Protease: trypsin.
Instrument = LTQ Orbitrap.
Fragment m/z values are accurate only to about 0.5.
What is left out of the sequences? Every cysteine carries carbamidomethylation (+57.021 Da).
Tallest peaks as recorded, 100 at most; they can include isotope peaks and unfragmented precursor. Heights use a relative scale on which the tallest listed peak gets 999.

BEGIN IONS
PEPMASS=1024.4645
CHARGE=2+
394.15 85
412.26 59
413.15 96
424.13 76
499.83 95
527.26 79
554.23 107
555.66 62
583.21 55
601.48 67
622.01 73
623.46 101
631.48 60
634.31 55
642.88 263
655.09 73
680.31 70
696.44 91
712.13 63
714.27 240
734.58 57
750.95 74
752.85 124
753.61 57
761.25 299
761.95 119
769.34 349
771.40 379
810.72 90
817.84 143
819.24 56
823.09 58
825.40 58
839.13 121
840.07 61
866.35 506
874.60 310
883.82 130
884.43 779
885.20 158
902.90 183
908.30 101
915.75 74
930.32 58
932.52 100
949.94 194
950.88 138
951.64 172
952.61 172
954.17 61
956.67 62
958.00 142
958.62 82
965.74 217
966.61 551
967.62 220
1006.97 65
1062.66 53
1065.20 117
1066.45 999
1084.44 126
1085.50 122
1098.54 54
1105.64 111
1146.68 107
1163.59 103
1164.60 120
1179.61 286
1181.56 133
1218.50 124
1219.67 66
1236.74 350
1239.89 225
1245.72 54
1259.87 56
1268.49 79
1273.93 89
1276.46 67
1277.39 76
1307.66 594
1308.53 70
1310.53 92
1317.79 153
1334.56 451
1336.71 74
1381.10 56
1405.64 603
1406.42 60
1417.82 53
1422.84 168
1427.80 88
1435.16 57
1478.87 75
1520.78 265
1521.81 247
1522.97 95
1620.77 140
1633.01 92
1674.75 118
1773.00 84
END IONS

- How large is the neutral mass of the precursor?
  That works out to 2046.914 Da: (m/z − 1.00728) × 2.

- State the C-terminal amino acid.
  Lysine, symbol K.

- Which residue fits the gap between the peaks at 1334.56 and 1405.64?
  The spacing of 71.08 matches alanine (A), whose residue mass is 71.04.

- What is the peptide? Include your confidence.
  ALEDVDAGLVT[+79.9663]DEINHEK
Estimated confidence: almost certain, 99%

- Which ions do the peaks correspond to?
  413.15 [y3], 527.26 [y4], 696.44 [b7-H2O], 714.27 [b7], 769.34 [y6], 771.40 [b8], 866.35 [y7-H2O or b9-H2O], 884.43 [y7 or b9], 932.52 [y16 2+], 951.64 [b17 2+], 1066.45 [y9-H3PO4 or b11-H3PO4], 1164.60 [b11 or y9], 1179.61 [y10-H3PO4], 1181.56 [b12-H3PO4], 1236.74 [y11-H3PO4], 1307.66 [y12-H3PO4], 1308.53 [y12-H3PO4 M+1], 1310.53 [b13-H3PO4], 1334.56 [y11], 1405.64 [y12], 1520.78 [y13], 1674.75 [b16-H3PO4]

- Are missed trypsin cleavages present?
  Missed cleavages: none.